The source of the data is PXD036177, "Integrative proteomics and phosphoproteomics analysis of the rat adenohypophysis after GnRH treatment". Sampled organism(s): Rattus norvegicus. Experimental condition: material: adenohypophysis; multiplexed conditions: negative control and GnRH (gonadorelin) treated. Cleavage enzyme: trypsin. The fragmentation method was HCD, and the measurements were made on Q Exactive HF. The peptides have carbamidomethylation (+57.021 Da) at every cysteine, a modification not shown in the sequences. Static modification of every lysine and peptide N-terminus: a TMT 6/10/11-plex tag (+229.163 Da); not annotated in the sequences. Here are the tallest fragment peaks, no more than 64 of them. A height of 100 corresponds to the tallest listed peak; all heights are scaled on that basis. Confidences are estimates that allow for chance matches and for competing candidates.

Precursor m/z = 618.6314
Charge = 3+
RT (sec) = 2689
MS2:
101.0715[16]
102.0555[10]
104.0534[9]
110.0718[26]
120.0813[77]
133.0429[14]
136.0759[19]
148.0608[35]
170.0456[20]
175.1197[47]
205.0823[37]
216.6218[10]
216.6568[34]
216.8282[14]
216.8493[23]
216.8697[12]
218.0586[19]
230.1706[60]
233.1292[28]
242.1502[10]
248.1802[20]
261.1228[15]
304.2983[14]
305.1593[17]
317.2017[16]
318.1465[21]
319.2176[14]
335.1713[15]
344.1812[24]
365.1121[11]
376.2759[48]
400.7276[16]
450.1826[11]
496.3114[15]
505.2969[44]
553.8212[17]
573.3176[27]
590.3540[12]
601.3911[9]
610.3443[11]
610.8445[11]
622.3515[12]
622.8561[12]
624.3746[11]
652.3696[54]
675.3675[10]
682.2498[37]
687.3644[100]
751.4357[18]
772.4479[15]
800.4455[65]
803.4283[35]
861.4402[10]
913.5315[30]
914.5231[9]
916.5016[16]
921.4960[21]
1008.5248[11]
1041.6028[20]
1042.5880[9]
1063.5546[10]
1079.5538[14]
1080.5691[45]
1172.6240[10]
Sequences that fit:
1. NTQNLIQMPYGCGE | 85%
2. NTQNLLQMPYGCGE | 10%
Leucine and isoleucine cannot be told apart here.
PTMs: only the fixed ones; Formula: C75[13C]4H125N20[15N]O26S2; Calculated mass: 1852.8651 Da; Precursor neutral mass: 1852.872 Da
Explained peaks for the leading candidate: 101.0715 [Imm-Q], 102.0555 [Imm-E], 104.0534 [Imm-M], 133.0429 [Imm-C(cam)], 136.0759 [Imm-Y], 148.0608 [y(1)], 205.0823 [y(2)], 230.1706 [cleaved tag], 318.1465 [internal PYG], 365.1121 [y(3)], 573.3176 [b(3)], 682.2498 [y(6)], 687.3644 [b(4)], 772.4479 [a(5)], 800.4455 [b(5)], 913.5315 [b(6)], 1172.6240 [b(8)]